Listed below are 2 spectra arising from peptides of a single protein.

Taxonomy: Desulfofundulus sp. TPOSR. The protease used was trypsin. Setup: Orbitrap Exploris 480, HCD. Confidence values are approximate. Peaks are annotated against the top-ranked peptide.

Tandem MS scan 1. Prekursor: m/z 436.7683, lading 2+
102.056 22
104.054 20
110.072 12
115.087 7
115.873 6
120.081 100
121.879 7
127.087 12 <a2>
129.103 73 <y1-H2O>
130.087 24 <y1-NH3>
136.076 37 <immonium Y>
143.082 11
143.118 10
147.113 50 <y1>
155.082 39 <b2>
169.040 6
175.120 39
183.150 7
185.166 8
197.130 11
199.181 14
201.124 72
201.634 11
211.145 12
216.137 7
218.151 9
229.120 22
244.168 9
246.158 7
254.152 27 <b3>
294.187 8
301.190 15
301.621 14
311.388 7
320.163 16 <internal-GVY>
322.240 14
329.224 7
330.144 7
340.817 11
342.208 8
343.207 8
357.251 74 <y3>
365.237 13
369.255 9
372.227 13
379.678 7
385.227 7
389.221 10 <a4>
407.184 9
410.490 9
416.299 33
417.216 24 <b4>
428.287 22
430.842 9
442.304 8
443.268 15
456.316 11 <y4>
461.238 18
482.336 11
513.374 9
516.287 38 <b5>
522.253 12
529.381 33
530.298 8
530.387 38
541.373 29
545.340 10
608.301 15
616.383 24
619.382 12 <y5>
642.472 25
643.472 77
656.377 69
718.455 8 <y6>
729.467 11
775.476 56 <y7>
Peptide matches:
#1 PGVYVPLK [0.99]

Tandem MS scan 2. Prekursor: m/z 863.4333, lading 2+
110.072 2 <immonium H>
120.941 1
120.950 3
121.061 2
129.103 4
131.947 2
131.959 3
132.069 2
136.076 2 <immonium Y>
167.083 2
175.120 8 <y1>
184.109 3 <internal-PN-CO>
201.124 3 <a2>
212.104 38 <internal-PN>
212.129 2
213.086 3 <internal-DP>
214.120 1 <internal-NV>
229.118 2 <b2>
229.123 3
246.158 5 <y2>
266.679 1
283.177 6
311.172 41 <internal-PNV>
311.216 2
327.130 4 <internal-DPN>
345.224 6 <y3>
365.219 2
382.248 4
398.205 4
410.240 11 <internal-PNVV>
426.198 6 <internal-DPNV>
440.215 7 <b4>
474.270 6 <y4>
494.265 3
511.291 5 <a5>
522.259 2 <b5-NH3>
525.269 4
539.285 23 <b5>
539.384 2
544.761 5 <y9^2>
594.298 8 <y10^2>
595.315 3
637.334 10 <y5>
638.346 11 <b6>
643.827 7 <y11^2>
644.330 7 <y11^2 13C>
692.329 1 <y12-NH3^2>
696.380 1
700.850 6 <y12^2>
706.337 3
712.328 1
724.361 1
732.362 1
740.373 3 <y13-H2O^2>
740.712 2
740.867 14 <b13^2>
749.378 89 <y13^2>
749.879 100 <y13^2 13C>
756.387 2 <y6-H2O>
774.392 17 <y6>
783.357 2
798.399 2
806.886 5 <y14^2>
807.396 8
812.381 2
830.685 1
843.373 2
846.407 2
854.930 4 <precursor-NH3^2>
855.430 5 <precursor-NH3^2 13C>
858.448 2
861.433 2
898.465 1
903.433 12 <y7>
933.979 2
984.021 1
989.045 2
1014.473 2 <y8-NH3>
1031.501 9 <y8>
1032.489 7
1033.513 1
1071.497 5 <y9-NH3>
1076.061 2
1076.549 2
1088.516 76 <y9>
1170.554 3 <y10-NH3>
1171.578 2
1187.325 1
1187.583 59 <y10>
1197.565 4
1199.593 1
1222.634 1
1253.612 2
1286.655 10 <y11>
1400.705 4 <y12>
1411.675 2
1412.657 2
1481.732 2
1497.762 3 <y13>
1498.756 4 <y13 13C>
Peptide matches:
#1 LDPNVVGQEHYEVAR [0.99]

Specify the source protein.
ATP synthase subunit beta (atpD, A0A1M6HP77, Desulfofundulus thermosubterraneus).

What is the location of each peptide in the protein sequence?
LDPNVVGQEHYEVAR (347-361), PGVYVPLK (417-424).

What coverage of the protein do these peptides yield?
The protein has 467 residues and they cover 23 of them (5%).